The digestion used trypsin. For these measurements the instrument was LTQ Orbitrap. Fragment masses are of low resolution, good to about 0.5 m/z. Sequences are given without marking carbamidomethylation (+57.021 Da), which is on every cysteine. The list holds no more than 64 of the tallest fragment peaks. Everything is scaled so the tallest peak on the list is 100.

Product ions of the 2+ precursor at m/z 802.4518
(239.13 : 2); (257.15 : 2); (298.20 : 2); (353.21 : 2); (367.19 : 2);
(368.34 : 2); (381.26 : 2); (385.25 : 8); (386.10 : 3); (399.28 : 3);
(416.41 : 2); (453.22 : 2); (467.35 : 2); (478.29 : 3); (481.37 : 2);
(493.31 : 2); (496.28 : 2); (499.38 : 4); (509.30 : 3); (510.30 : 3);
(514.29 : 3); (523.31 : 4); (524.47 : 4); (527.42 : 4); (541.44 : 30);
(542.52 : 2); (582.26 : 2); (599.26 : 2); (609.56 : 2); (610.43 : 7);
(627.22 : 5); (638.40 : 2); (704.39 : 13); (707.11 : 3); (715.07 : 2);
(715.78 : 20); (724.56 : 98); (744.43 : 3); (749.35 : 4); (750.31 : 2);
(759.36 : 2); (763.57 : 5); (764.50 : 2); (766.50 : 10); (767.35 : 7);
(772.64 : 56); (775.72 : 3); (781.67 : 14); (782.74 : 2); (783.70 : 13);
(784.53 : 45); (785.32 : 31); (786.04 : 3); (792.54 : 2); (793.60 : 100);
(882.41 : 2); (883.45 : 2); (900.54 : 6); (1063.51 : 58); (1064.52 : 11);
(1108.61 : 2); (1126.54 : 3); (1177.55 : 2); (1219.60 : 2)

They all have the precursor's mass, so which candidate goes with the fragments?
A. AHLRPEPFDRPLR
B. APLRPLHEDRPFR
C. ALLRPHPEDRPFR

Final answer: A, AHLRPEPFDRPLR. Counting the matched b and y ions gives 11 for A, 4 for B and 5 for C.

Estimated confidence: confident
Fragment ions:
385.25 → y3
386.10 → y3 13C
478.29 → b4
523.31 → y4-H2O
541.44 → y4
542.52 → y4 13C
704.39 → b6
715.78 → b12++
793.60 → precursor-H2O++
882.41 → y7-H2O
900.54 → y7
1063.51 → b9
1064.52 → b9 13C
1108.61 → y9-H2O
1126.54 → y9
1219.60 → b10